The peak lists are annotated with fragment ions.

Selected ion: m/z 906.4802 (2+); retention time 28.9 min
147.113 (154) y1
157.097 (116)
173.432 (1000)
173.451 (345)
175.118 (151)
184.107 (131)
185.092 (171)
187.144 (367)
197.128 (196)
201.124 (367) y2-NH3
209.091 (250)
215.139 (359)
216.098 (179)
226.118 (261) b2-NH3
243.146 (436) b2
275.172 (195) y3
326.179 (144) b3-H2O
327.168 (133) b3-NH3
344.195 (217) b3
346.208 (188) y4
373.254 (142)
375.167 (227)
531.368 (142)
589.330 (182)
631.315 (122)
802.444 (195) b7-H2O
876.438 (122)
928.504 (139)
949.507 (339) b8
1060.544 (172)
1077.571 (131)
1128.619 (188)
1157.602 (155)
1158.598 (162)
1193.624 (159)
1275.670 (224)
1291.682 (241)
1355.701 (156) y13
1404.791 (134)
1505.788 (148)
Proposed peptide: NKTLYSLEM[Oxidation]GSLLAGAK
Match confidence: 90%
Mods: oxidation on M9; Intensity explained: 31%; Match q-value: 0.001; Taxon: Clostridioides difficile; Order not fixed by the main ion series: N1-K2, Y5-E8, M9-L13, G15-A16

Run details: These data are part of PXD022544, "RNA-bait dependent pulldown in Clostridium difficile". The material is from Clostridioides difficile 630. Sample details: strain: 630; material: cell lysate; extract: RNA-bait pull-down eluate (streptavidin beads). The peptides come from proteins digested with trypsin. These are HCD spectra acquired on Orbitrap Fusion.